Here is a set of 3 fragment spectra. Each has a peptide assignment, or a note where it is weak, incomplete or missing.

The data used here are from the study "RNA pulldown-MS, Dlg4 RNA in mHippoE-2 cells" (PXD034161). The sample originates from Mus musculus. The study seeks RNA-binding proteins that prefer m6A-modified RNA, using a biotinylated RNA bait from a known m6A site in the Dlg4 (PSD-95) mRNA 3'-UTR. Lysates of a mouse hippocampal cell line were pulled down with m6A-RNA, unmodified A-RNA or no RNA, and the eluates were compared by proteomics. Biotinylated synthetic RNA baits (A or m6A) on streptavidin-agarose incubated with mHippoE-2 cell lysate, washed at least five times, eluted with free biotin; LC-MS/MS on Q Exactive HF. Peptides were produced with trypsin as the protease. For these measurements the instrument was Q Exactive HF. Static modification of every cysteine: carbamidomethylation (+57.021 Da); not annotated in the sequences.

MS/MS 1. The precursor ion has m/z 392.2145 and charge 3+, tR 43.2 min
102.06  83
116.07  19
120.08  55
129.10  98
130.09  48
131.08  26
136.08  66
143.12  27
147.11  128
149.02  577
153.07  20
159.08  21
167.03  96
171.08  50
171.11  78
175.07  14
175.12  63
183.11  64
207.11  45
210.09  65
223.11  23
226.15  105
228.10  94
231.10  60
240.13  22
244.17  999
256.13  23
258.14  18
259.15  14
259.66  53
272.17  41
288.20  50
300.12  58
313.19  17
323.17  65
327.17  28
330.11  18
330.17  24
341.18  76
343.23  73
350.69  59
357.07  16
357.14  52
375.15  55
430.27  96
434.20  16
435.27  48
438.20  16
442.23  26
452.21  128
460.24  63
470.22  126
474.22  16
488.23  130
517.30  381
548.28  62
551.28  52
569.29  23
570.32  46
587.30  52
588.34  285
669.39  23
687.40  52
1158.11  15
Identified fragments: 102.06 imm. E, 129.10 y1-H2O, 130.09 y1-NH3, 131.08 internal AS-CO, 143.12 a2, 147.11 y1, 159.08 internal AS, 171.11 b2, 175.07 internal SS, 226.15 y2-H2O, 231.10 internal TE, 240.13 b3-H2O, 244.17 y2, 258.14 b3, 259.15 y5(2+), 330.17 internal TEV, 341.18 b4-H2O, 343.23 y3, 375.15 internal GSTE, 430.27 y4, 460.24 a5, 470.22 b5-H2O, 488.23 b5, 517.30 y5, 569.29 b6-H2O, 570.32 y6-H2O, 587.30 b6, 588.34 y6, 669.39 y7-H2O, 687.40 y7
Call: LGSTEVASSVPK (secure, 99%)
Backbone bonds with an ion: 9 of 11; Neutral mass: 1173.622 Da; Order not fixed by the main ion series: L1-G2, T4-E5

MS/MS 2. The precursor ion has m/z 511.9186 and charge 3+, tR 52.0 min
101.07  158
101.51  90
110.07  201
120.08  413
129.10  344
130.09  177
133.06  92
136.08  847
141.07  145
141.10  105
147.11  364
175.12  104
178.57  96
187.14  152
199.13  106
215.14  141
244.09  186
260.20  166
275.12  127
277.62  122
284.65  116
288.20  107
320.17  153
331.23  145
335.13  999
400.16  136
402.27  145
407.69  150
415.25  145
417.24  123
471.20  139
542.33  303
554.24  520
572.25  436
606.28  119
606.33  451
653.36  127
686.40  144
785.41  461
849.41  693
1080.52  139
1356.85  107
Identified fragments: 101.07 imm. Q, 129.10 y1-H2O, 130.09 y1-NH3, 141.10 a2, 147.11 y1, 260.20 y2, 331.23 y3, 400.16 internal PGMN, 402.27 y4, 471.20 b5, 542.33 y6-CH4SO, 554.24 b6-H2O, 572.25 b6, 606.33 y6, 785.41 y8-CH4SO, 849.41 y8
Call: APGMNTIDQGM[Oxidation]AALK (secure, 99%)
Backbone bonds with an ion: 8 of 14; Neutral mass: 1532.734 Da; Order not fixed by the main ion series: A1-N5, D8-Q9, G10-M11

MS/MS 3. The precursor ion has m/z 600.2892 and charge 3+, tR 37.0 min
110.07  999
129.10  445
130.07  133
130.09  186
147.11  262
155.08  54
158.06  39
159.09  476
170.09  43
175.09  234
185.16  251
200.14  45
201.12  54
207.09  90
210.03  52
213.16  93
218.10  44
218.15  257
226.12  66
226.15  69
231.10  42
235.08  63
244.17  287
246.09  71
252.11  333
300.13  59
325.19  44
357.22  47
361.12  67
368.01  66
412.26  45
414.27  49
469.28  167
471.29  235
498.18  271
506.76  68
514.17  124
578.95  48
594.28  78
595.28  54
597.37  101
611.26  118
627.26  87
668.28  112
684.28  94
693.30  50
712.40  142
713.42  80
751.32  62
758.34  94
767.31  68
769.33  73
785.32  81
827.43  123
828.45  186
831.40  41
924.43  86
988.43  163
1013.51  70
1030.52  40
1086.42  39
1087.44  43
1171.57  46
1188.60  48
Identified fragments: 110.07 imm. H, 129.10 y1-H2O, 130.09 y1-NH3, 147.11 y1, 155.08 internal GP, 159.09 imm. W, 200.14 y2-H2O, 201.12 y2-NH3, 218.15 y2, 235.08 b2-NH3, 252.11 b2, 325.19 internal GPVA, 357.22 y7(2+), 414.27 y4, 471.29 y5, 514.17 b4, 594.28 parent-H2O(3+), 627.26 b5, 684.28 b6, 693.30 b12(2+), 713.42 y7, 767.31 b7-H2O, 785.32 b7, 828.45 y8, 831.40 y15(2+), 1086.42 b9
Call: HNM[Oxidation]DIGTWDNKGPVAK (uncertain, 50%); HNMDIGTW[Oxidation]DNKGPVAK (uncertain, 45%)
The fragments leave the site open.
Neutral mass: 1797.846 Da